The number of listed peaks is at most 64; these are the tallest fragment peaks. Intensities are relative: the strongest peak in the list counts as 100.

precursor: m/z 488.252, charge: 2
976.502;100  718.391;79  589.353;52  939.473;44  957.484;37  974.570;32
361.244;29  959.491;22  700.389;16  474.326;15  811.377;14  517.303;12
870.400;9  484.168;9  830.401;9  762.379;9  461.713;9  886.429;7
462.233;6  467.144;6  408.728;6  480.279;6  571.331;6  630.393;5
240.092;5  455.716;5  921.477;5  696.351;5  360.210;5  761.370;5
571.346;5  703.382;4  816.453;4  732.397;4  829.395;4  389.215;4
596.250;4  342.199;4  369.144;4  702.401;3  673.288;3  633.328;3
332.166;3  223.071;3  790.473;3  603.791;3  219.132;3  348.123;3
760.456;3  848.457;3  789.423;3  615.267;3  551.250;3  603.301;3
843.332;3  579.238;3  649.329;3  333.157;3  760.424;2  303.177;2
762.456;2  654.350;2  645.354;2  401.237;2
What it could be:
1. EQEDLK[+86.0368]K (0.90)
Formula: C41H70N10O17
Explained intensity: 34%
Bonds covered: 5 of 6
Source protein: Early endosome antigen 1 (Eea1, Q8BL66)
Protein positions: 911-917
Organism: Mus musculus
Neutral mass: 974.489 Da
Matched peaks: y(2)+ at 361.244 | y(3)+ at 474.326 | y(4)+ at 589.353 | y(5)+ at 718.391 | b(5)+ at 615.267 | b(6)+ at 829.395 | y(4)-H2O+ at 571.346 | y(5)-H2O+ at 700.389 | b(3)-H2O+ at 369.144 | b(4)-H2O+ at 484.168 | b(6)-H2O+ at 811.377

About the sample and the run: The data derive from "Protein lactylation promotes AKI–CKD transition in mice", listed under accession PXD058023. Organism(s): Mus musculus. Sample conditions: material: kidney. Digest: trypsin. Instrument: timsTOF Pro. Fragments with a clear isotope pattern were recalculated as singly charged ions.